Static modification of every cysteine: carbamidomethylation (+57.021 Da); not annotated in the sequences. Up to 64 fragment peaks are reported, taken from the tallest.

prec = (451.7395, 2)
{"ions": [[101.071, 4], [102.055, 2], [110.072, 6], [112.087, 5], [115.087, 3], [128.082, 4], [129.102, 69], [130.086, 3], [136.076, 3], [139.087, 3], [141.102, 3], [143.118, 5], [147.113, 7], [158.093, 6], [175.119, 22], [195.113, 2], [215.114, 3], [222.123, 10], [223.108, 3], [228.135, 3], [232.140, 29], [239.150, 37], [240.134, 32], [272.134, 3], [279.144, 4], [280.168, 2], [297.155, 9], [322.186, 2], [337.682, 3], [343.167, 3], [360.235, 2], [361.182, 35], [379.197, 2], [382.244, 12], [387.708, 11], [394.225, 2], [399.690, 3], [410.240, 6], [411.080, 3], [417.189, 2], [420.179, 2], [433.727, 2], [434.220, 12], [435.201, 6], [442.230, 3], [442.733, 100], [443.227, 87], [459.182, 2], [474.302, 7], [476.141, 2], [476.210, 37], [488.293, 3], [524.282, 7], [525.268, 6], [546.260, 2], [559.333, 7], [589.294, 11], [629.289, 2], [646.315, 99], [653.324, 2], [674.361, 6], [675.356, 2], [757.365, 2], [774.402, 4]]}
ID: QKGIDEGR (99%)
Formula: C36H63N13O14; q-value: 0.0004; Protein's organism: Marchantia polymorpha
Ions assigned: 442.733 (precursor-H2O++) | 646.315 (y6) | 443.227 (precursor-NH3++) | 239.150 (b2-H2O) | 476.210 (y4) | 361.182 (y3) | 240.134 (b2-NH3) | 232.140 (y2) | 175.119 (y1) | 589.294 (y5) | 387.708 (y7++) | 297.155 (b3-NH3) | 524.282 (b5-H2O) | 525.268 (b5-NH3) | 158.093 (y1-NH3) | 410.240 (b4-NH3) | 112.087 (R-NH3 immonium) | 101.071 (a1) | 215.114 (y2-NH3) | 379.197 (y7-NH3++) | 653.324 (b6-H2O) | 102.055 (E immonium) | 629.289 (y6-NH3) | 459.182 (y4-NH3)
Likely interfering peptide: GGLDAQGRK, 2+, precursor 451.25. Ions: 147.113 (y1) | 228.135 (b3) | 360.235 (y3) | 488.293 (y4) | 559.333 (y5) | 674.361 (y6)

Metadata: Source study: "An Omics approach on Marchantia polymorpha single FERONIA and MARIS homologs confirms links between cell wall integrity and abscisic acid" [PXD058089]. Sample origin: Marchantia polymorpha. Conditions of this sample: run type: fraction series; material: thallus with rhizoids; pooled conditions: Tak-1, Tak-2, Mpfer-1, Mpmri-1; extract: strong cation exchange fractionation; fraction: SCX fraction 7. Cleaved with trypsin. Acquired on Q Exactive Plus with HCD.